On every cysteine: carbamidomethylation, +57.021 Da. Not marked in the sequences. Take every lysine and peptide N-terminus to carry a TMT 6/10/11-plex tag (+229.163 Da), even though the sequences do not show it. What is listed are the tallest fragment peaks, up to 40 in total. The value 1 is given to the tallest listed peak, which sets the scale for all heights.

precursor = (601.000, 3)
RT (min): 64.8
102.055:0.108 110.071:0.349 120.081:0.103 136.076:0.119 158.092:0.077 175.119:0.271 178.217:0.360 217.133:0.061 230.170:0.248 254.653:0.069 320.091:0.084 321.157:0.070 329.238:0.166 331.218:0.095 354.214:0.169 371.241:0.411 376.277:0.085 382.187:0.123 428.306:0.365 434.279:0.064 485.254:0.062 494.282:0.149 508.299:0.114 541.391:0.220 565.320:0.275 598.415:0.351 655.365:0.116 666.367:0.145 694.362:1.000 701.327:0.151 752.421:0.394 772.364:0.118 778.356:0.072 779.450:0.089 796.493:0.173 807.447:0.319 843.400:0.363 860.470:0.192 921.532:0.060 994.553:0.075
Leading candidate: TYAEILEPFHPVR
Confidence: 99%
Monoisotopic mass: 1799.9773 Da
Intensity explained: 62%
Backbone bonds with an ion: 10 of 12
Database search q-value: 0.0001
From protein: NADH dehydrogenase [ubiquinone] 1 subunit C2 (Ndufc2, Q9CQ54)
Residues: 108-120
Stretches of unproven order: L6-E7, P11-V12
Fragment assignments: immonium E = 102.055 | immonium H = 110.071 | immonium F = 120.081 | immonium Y = 136.076 | y1-NH3 = 158.092 | y1 = 175.119 | whole tag = 230.170 | y4^2+ = 254.653 | b1 = 331.218 | y3-NH3 = 354.214 | y3 = 371.241 | internal-PFH = 382.187 | b2 = 494.282 | y4 = 508.299 | b3 = 565.320 | y5 = 655.365 | a4 = 666.367 | b4 = 694.362 | y6 = 752.421 | a5 = 779.450 | b5 = 807.447 | y8 = 994.553
Likely co-fragmented peptide: VVIGM[Oxidation]DVAASEFYR (3+), giving b2 = 428.306 | y3 = 485.254 | b3 = 541.391 | b4 = 598.415 | y5 = 701.327 | y6 = 772.364 | y7 = 843.400 | b6 = 860.470

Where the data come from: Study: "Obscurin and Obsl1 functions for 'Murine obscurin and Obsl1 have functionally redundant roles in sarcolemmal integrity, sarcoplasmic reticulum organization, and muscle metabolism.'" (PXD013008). Species of origin: Mus musculus. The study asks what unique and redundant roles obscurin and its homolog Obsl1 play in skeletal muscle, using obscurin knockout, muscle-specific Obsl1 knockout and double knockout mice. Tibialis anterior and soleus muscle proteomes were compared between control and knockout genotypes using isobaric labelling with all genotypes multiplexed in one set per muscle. Enzyme: trypsin. Fragment spectra were generated by HCD and measured on LTQ Orbitrap Elite.